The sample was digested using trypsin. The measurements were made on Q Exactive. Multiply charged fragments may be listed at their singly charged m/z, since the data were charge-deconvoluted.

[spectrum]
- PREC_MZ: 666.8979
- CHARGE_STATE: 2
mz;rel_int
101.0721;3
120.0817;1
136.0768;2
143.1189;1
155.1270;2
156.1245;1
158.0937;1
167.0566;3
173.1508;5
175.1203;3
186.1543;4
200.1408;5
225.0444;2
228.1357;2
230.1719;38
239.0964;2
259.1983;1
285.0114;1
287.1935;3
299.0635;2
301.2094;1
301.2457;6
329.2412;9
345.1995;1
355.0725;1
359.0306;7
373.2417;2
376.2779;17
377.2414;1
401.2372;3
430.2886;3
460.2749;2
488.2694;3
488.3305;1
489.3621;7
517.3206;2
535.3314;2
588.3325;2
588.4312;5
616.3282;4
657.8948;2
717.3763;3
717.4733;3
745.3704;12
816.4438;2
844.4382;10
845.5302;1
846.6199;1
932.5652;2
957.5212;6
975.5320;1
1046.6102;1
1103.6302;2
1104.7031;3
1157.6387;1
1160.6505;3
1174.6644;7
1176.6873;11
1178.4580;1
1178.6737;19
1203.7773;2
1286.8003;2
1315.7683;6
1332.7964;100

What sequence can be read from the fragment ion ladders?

At charge 2+, a precursor m/z of 666.8979 gives a neutral mass of 1331.781 Da.

y ions in order from the C-terminus, measured from water plus a proton (19.018):
y1 376.2779: +357.2601 = K(+229.16)
y2 489.3621: +113.0842 = L/I
y3 588.4312: +99.0691 = V
y4 717.4733: +129.0421 = E
y5 845.5302: +128.0569 = Q
y6 932.5652: +87.0350 = S
y7 1046.6102: +114.0450 = N
The last y ion falls 286.18 short of MH+, which corresponds to G with the terminal +229.16

b-ion ladder, read starting at the N-terminus, from a single proton (1.007):
b1 287.1935: +286.1862 = G with the terminal +229.16
b2 401.2372: +114.0437 = N
b3 488.2694: +87.0322 = S
b4 616.3282: +128.0588 = Q
b5 745.3704: +129.0422 = E
b6 844.4382: +99.0678 = V
b7 957.5212: +113.0830 = L/I
From the last b ion up to MH+ less water: 357.26 = K(+229.16)

The match is [TMT6plex]-GNSQEVIK[TMT6plex] (calculated mass 1331.781 Da). The steps do not tell L from I, so the letters chosen there are not shown by the ladders.

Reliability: 99%
Peaks accounted for:
y1 376.2779
y2 489.3621
y3 588.4312
y4 717.4733
y5 845.5302
y6 932.5652
y7 1046.6102
b1 287.1935
b2 401.2372
b3 488.2694
b4 616.3282
b5 745.3704
b6 844.4382
b7 957.5212
a1 259.1983
a2 373.2417
a3 460.2749
a4 588.3325
a5 717.3763
a6 816.4438
precursor-H2O^2 657.8948
precursor 1332.7964
Imm-Q 101.0721
cleaved tag 230.1719